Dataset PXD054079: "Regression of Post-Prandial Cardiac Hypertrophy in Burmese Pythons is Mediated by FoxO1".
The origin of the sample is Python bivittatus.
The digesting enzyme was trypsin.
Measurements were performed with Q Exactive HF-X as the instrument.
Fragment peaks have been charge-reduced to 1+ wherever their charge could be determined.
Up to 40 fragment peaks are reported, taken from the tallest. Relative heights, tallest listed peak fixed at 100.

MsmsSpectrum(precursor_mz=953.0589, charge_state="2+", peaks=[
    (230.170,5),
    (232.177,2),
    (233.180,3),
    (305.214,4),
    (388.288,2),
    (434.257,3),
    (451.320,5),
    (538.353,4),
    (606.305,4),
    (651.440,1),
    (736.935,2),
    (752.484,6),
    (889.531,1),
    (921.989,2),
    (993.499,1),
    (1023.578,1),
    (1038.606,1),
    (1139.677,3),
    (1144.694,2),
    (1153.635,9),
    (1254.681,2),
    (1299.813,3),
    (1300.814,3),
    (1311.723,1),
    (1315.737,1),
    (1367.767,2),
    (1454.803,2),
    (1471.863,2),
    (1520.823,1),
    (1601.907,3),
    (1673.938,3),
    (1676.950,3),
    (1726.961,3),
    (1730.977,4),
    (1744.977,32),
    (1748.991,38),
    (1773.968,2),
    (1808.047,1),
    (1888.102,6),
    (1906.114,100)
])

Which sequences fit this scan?
(tmtpro)-EGDK(tmtpro)N(deam)TLSK(tmtpro)
Conf.: almost certain, 99%

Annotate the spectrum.
tag ion (305.214), b(1) (434.257), y(1) (451.320), y(2) (538.353), b(3) (606.305), y(3) (651.440), y(4) (752.484), b(4) (1038.606), b(5) (1153.635), b(6) (1254.681), y(6) (1299.813), y(6)+i (1300.814), b(7) (1367.767), b(8) (1454.803), y(8) (1471.863)

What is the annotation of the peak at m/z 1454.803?
Ion b(8) is the peak at m/z 1454.803: the first 8 residues (EGDKNTLS), charge 1+.